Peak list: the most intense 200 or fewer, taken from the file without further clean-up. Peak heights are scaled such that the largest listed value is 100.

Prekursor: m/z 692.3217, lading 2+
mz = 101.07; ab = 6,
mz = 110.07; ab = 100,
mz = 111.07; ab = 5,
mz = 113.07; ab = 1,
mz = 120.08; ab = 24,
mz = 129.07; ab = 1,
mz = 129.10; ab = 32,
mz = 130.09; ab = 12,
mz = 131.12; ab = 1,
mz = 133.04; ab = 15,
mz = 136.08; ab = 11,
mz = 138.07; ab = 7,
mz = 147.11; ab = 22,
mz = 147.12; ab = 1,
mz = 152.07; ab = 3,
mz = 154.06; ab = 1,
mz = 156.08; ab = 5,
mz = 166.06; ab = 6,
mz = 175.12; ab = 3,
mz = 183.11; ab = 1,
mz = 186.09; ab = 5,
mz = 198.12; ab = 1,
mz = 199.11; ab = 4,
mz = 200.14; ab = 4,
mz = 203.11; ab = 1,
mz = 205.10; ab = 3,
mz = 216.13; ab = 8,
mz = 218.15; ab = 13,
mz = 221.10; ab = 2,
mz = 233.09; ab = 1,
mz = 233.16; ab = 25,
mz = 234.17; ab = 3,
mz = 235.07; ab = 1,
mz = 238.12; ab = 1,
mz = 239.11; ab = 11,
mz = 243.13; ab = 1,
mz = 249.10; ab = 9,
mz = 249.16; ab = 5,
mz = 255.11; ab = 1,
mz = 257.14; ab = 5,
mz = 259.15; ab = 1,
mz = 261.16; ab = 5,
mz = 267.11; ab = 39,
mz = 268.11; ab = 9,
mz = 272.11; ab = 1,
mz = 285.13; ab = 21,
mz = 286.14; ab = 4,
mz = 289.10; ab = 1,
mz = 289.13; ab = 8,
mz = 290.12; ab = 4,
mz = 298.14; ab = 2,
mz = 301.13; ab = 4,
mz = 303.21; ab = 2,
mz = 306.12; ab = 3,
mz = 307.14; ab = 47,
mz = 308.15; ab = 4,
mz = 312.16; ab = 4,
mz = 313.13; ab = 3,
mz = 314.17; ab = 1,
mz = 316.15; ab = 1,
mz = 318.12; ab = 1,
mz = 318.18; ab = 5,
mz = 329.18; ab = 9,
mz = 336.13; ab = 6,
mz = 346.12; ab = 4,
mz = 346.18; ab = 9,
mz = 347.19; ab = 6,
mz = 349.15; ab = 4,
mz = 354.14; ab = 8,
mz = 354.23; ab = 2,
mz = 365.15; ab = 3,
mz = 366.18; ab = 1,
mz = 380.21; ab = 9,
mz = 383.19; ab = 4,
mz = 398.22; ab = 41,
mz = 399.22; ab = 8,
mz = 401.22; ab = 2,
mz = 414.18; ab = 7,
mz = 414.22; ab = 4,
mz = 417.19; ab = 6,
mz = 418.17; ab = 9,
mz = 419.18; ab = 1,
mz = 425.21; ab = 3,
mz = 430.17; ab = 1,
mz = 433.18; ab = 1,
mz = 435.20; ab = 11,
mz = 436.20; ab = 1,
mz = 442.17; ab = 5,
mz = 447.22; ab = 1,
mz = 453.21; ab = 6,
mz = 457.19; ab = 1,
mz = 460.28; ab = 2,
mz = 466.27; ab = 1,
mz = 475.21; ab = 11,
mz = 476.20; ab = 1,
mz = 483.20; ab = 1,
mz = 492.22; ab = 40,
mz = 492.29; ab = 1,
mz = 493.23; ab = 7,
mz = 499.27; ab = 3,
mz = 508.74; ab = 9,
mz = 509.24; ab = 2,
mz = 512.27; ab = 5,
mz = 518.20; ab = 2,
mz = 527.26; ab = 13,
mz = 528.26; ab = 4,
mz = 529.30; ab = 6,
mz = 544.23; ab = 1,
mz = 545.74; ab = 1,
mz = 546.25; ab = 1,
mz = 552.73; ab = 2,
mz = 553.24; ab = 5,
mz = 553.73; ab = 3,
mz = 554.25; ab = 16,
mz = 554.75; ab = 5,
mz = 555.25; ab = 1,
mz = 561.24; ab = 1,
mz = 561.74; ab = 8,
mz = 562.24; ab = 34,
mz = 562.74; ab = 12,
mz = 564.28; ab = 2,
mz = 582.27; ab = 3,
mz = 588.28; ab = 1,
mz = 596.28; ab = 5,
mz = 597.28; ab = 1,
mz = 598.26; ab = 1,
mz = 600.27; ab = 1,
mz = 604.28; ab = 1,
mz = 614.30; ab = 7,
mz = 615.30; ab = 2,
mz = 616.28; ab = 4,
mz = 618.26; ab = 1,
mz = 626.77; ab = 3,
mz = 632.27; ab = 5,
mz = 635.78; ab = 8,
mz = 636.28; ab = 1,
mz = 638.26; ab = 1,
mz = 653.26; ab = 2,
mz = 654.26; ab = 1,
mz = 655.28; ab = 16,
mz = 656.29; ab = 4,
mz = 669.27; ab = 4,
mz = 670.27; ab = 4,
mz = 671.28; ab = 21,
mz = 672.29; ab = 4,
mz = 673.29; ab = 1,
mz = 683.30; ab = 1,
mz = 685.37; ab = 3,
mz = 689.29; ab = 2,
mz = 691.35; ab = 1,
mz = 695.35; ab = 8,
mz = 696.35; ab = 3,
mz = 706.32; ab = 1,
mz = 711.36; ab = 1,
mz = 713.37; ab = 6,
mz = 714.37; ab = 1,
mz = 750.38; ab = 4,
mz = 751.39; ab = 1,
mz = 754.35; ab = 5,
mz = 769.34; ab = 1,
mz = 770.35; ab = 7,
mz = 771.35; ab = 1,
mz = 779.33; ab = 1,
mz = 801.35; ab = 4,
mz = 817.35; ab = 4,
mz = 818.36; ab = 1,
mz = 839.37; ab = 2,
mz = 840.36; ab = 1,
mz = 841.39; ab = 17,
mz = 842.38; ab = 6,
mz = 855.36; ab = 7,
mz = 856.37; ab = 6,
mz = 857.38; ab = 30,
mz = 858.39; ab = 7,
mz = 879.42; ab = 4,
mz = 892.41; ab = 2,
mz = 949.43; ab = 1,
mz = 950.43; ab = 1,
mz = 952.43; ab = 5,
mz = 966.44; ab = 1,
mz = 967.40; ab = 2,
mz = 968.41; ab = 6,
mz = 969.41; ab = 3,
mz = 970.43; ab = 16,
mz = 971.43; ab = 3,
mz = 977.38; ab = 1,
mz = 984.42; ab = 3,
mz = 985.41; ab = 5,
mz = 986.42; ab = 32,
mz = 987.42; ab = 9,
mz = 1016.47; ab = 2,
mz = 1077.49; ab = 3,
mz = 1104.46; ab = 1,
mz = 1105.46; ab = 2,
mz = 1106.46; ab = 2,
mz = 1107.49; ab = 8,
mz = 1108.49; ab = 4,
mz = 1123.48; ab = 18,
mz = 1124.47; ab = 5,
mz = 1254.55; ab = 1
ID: unassigned
Measured neutral mass: 1382.629 Da

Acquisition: enzyme=trypsin.